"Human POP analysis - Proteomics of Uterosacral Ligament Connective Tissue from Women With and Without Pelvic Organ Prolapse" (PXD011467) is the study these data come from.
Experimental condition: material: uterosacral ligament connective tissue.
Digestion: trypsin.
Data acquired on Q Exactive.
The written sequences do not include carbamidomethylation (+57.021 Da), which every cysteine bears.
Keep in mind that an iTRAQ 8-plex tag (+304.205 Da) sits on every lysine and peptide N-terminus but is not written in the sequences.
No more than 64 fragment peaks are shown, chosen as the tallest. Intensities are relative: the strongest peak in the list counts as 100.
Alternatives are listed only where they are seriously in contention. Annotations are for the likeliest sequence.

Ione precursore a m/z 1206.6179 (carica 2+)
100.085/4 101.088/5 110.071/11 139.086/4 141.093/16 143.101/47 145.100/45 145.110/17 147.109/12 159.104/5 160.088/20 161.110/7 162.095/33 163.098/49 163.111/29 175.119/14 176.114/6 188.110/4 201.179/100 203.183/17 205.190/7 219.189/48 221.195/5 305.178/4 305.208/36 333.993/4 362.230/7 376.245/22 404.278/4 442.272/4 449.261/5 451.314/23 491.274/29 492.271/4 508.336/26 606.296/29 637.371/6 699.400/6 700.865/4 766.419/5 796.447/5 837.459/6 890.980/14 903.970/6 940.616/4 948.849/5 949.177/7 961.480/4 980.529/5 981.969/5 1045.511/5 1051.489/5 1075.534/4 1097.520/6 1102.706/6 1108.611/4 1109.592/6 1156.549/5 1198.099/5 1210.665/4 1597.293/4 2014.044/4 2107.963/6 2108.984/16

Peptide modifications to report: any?
No reportable modification.

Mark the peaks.
ion	m/z
y1 +K	451.314
y2 +G	508.336
y3 +E	637.371
y4 +E	766.419
y5 +A	837.459
y10²⁺	903.970
y11²⁺ +D	961.480
b1 +A	376.245
b2 +D	491.274
b3 +D	606.296
prec-NH3²⁺	1198.099
tag ion	305.208

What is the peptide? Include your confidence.
ADDKETCFAEEGK, 99%

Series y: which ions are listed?
y1, y2, y3, y4, y5, y10 and y11.

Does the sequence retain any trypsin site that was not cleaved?
The enzyme failed to cut after K4, giving a count of 1.

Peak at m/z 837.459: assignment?
The ion y5 gives the peak at m/z 837.459; it corresponds to the last 5 residues (AEEGK), charge 1+.

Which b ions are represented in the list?
b1, b2 and b3.